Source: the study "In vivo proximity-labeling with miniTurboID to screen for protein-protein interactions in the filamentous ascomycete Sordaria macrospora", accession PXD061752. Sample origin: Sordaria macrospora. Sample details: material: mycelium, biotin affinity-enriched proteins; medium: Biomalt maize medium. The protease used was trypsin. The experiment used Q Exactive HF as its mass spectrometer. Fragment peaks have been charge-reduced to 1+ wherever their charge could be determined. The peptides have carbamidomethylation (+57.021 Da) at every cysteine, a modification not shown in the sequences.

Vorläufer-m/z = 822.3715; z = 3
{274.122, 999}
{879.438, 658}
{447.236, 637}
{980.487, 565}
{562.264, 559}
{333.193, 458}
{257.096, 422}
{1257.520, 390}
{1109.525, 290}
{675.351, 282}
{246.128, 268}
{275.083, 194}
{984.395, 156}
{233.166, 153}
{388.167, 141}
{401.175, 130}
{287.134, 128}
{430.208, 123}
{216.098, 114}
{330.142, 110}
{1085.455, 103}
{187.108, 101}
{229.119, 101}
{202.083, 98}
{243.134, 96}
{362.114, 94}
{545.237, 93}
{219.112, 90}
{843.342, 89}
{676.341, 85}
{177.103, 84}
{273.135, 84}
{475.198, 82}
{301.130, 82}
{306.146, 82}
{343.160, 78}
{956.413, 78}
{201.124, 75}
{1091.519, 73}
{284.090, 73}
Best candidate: unidentified
Observed mass: 2464.093 Da